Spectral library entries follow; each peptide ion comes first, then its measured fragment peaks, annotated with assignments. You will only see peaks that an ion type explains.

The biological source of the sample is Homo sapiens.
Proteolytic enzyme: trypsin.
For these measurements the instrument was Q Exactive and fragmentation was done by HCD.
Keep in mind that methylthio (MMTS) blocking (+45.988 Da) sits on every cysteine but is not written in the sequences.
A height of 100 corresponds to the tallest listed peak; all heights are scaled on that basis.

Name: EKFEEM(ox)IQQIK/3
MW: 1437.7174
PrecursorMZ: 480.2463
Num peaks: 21
101.071 28 Imm-Q
102.055 24 a1
120.081 42 Imm-F
129.102 100 y1-H2O
130.087 35 y1-NH3
147.113 66 y1
240.134 31 b2-H2O
260.197 19 y2
370.207 12 IQQ internal
371.231 14 y3-NH3
387.205 11 b3-H2O
388.255 15 y3
396.664 6 b6-H2O²⁺
498.302 19 y4-H2O
499.289 39 y4-NH3
516.244 10 b4-H2O
516.314 34 y4
629.398 35 y5
645.289 16 b5-H2O
646.278 9 b5-NH3
792.327 10 b6-H2O
Estimated probability: 99%

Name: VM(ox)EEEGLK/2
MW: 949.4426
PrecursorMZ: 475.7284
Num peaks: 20
72.082 100 Imm-V
84.045 5 Imm-E-H2O
84.081 14 Imm-K-NH3
86.097 28 Imm-L/I
102.056 6 Imm-E
129.102 20 y1-H2O
130.087 10 y1-NH3
147.113 20 y1
183.113 9 b2-CH4SO
247.110 13 b2
260.197 4 y2
317.219 7 y3
394.196 12 y7-CH4SO²⁺
426.194 11 y7²⁺
443.729 31 precursor-CH4SO²⁺
446.261 5 y4
575.302 6 y5
704.345 33 y6
787.383 11 y7-CH4SO
851.382 20 y7
Estimated probability: 99%

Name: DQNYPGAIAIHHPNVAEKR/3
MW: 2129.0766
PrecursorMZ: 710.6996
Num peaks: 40
175.119 7 y1
216.098 2 a2
226.083 5 b2-H2O
226.118 6 PGA internal
227.066 8 b2-NH3
240.135 1 EK-H2O internal
244.093 45 b2
250.119 8 NY-CO internal
258.145 2 EK internal
278.114 2 NY internal
303.214 9 y2
339.203 3 PGAI internal
340.124 2 b3-H2O
341.109 9 b3-NH3
358.136 33 b3
407.232 2 y7²⁺
410.240 9 PGAIA internal
475.763 1 y8²⁺
493.204 7 a4
503.292 1 y4
504.173 2 b4-NH3
521.199 10 b4
523.326 4 PGAIAI internal
544.291 4 y9²⁺
600.833 2 y10²⁺
636.353 6 y11²⁺
692.893 4 y12²⁺
728.415 2 y13²⁺
756.925 8 y14²⁺
796.450 2 y15-H2O²⁺
796.942 3 y15-NH3²⁺
805.450 100 y15²⁺
813.458 23 y7
886.983 10 y16²⁺
935.491 3 y17-NH3²⁺
944.003 12 y17²⁺
950.519 13 y8
1087.576 14 y9
1200.651 4 y10
1271.699 4 y11
Estimated probability: 99%

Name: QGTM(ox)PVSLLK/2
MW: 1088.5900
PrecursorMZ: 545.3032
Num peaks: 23
84.045 14 Imm-Q-NH3
84.082 42 Imm-K-NH3
86.097 100 Imm-L/I
101.071 21 a1
129.103 57 y1-H2O
130.087 37 y1-NH3
147.113 77 y1
169.134 10 PV-CO internal
173.129 5 SL-CO internal
186.087 9 b2
197.129 12 PV internal
201.124 8 SL internal
249.092 4 TM(ox) internal
260.197 13 y2
270.108 8 b3-NH3
373.282 4 y3
397.246 5 PVSL internal
417.143 11 b4-NH3
460.312 14 y4
536.297 48 precursor-H2O²⁺
656.435 61 y6
812.401 7 b8-H2O
925.485 6 b9-H2O
Estimated probability: 99%

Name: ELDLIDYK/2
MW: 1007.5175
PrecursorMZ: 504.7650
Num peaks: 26
84.045 4 Imm-E-H2O
84.081 4 Imm-K-NH3
86.097 100 Imm-L/I
88.040 6 Imm-D
101.108 1 Imm-K
102.055 5 a1
129.103 10 y1-H2O
130.087 4 y1-NH3
136.076 8 Imm-Y
147.113 16 y1
199.181 7 LI-CO internal
215.139 23 a2
225.123 12 b2-H2O
227.175 4 LI internal
243.133 2 b2
292.164 2 y2-H2O
310.176 32 y2
340.150 8 b3-H2O
358.161 1 b3
425.200 17 y3
453.235 3 b4-H2O
457.229 3 DLID internal
538.288 18 y4
651.371 7 y5
748.391 1 y6-H2O
766.398 15 y6
Estimated probability: 99%